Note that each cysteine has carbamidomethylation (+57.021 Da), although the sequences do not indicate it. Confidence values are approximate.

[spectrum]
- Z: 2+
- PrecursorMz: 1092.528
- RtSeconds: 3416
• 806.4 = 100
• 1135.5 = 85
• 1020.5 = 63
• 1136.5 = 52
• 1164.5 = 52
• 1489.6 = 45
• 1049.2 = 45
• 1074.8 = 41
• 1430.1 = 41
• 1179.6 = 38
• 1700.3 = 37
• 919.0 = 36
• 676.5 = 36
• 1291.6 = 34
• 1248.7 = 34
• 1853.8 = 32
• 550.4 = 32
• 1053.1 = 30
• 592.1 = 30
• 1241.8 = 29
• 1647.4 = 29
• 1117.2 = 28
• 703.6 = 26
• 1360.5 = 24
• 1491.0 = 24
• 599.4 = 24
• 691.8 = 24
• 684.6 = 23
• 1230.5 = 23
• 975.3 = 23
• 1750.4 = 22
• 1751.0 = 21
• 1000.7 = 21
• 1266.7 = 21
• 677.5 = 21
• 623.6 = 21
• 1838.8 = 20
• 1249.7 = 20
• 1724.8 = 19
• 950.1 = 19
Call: MQAEFSELLDTLEQDSSIK (confidence 0.99)
Modifications: none
Share of listed intensity explained: 44%
Backbone bonds with an ion: 6 of 18
Precursor neutral mass: 2183.041 Da
Explained peaks:
806.4,y7+
1020.5,y9+
1135.5,y10+
1248.7,y11+
1724.8,y15+
1853.8,y16+
1049.2,b9+
1164.5,b10+
1230.5,y11-H2O+
1360.5,b12-H2O+
1489.6,b13-H2O+
1136.5,y10+ M+1
1249.7,y11+ M+1

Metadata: Digestion protease: trypsin. Fragmentation method: CID. Fragment tolerance: 0.5 m/z.